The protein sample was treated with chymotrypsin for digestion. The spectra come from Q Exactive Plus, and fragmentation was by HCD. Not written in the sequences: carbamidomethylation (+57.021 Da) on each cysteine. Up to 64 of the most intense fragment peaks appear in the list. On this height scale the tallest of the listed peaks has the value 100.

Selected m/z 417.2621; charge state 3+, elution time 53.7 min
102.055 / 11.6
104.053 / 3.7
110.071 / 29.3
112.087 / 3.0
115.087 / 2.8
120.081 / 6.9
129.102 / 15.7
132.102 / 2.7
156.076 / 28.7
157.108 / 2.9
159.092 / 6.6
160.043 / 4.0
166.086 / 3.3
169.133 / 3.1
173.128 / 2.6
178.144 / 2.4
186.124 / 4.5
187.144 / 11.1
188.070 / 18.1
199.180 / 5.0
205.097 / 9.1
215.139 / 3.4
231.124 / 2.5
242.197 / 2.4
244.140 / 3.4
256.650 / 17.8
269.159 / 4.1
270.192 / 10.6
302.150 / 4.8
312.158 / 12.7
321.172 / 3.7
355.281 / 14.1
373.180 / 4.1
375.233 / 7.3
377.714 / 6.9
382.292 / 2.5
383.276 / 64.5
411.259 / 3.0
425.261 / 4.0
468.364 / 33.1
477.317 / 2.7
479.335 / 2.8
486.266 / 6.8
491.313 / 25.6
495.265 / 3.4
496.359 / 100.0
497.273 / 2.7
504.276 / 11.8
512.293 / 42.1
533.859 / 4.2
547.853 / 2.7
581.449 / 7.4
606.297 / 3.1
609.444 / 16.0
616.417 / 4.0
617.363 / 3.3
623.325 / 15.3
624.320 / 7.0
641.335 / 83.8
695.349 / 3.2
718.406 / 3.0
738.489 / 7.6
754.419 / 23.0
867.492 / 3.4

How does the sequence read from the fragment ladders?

Since the precursor at m/z 417.2621 has charge 3+, its neutral mass is 1248.764 Da.

y series, read from the C-terminus, starting from water plus a proton (19.018):
y1 156.076: +137.058 = H
y2 269.159: +113.083 = L/I
y3 425.261: +156.102 = R
y4 512.293: +87.032 = S
y5 641.335: +129.042 = E
y6 754.419: +113.084 = L/I
Delta mass, final y ion to intact peptide (MH+): 495.35 = a gap that this step does not resolve

The b series is read from the N-terminus and starts from a proton (1.007):
b2 270.192: +269.185 = a mass that would fit L/I + R
b3 383.276: +113.084 = L/I
b4 496.359: +113.083 = L/I
b5 609.444: +113.085 = L/I
b6 738.489: +129.045 = E

From these steps alone: <gap 269.185>LLLESRLH. Leu and Ile weigh the same, so both are written L.

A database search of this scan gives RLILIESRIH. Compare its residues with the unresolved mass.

Gap 269.185 -> RL (269.185)
The whole peptide comes to 1248.767 Da, against 1248.764 measured.

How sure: 99%
Peak annotations: 102.055 is Imm-E, 110.071 is Imm-H, 112.087 is Imm-R-17, 156.076 is y1, 242.197 is a2, 244.140 is internal SR, 256.650 is y4^2, 269.159 is y2, 270.192 is b2, 321.172 is y5^2, 355.281 is a3, 373.180 is internal ESR, 377.714 is y6^2, 383.276 is b3, 411.259 is parent-18^3, 425.261 is y3, 468.364 is a4, 479.335 is b4-17, 486.266 is internal IESR, 491.313 is b8^2, 495.265 is y4-17, 496.359 is b4, 512.293 is y4, 547.853 is b9^2, 581.449 is a5, 609.444 is b5, 623.325 is y5-18, 641.335 is y5, 738.489 is b6, 754.419 is y6